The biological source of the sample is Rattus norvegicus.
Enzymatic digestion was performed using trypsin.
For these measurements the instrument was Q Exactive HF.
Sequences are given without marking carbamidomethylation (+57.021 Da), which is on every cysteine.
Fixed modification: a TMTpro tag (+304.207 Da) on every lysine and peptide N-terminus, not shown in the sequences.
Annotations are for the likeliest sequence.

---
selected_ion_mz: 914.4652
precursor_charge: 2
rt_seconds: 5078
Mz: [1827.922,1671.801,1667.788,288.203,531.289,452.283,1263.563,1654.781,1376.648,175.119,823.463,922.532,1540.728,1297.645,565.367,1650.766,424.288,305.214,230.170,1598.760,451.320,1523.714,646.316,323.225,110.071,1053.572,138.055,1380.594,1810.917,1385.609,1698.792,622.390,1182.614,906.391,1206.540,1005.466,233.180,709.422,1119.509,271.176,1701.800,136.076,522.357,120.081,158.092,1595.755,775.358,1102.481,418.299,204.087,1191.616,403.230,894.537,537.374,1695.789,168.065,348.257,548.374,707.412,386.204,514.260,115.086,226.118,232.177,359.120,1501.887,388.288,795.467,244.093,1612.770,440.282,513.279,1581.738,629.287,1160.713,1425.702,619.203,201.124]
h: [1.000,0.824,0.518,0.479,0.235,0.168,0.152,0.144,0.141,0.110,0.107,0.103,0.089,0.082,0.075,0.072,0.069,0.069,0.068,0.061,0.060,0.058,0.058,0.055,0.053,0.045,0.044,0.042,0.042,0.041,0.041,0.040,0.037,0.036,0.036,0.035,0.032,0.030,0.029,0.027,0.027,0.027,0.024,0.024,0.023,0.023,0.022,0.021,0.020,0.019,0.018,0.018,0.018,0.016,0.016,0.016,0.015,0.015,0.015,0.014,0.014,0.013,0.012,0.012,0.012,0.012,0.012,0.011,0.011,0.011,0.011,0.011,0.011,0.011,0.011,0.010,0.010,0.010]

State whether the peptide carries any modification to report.
None.

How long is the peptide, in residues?
A total of 13 residues.

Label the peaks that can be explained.
y1 +R 175.119, y2 +L 288.203, y3 +D 403.230, y4 +Q 531.289, y5 +D 646.316, y6 +E 775.358, y7 +M 906.391, y8 +V 1005.466, y9 +N 1119.509, y10 +S 1206.540, y11 +G 1263.563, y12 +L 1376.648, b1 +F 452.283, b2 +L 565.367, b3 +G 622.390, b4 +S 709.422, b5 +N 823.463, b6 +V 922.532, b7 +M 1053.572, b8 +E 1182.614, b9 +D 1297.645, b10 +Q 1425.702, b11 +D 1540.728, y1-NH3 158.092, y2-NH3 271.176, y3-NH3 386.204, y4-H2O 513.279, y4-NH3 514.260, y5-NH3 629.287, y9-NH3 1102.481, b11-NH3 1523.714, a1 424.288, a2 537.374, a5 795.467, a6 894.537, p 1827.922, int DQ 244.093, int DQD 359.120, imm. F 120.081, cleaved tag 305.214

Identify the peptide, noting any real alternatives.
  FLGSNVMEDQDLR | 0.99

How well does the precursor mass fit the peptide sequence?
The mass error is +0.1 ppm, as the calculated m/z is 914.4651.